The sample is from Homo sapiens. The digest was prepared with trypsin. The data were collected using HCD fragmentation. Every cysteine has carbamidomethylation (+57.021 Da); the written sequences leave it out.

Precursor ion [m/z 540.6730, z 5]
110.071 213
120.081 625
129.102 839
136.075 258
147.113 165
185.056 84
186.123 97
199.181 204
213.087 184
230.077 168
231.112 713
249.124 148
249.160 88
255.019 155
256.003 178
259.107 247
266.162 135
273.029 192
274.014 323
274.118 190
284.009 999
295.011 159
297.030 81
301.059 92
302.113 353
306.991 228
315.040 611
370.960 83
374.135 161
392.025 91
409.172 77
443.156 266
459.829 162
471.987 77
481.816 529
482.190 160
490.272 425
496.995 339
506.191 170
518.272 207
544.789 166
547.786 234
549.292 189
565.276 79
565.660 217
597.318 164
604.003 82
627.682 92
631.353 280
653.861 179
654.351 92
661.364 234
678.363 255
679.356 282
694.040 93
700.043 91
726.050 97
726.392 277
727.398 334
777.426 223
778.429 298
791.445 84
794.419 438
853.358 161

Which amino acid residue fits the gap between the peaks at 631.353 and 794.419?
The gap is 163.066, which matches tyrosine (Y), residue mass 163.063.

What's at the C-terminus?
That is lysine (K).

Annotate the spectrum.
m/z 110.07: H immonium
m/z 120.08: F immonium
m/z 129.10: y1-H2O
m/z 136.08: Y immonium
m/z 147.11: y1
m/z 249.12: a2
m/z 259.11: b2-H2O
m/z 266.16: y2-H2O
m/z 374.14: b3-H2O
m/z 490.27: y8^2+
m/z 506.19: b4
m/z 518.27: y4
m/z 547.79: y9^2+
m/z 565.66: y14^3+
m/z 597.32: y10^2+
m/z 604.00: y15^3+
m/z 627.68: y16^3+
m/z 631.35: y5
m/z 653.86: y11^2+
m/z 661.36: y17^3+
m/z 727.40: y12^2+
m/z 791.45: y13^2+
m/z 794.42: y6

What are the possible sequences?
EFDNPDTADLKFLVDGKYIYAHK
Certainty: confident

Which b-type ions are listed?
b4.

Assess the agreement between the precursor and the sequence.
The calculated m/z comes out at 540.6729, for an error of +0.3 ppm.

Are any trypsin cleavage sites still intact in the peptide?
Number missed: 2, directly after K11 and K17.

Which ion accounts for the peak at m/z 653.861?
The peak at m/z 653.861 belongs to y11^2+, i.e. the last 11 residues (LVDGKYIYAHK), charge 2+.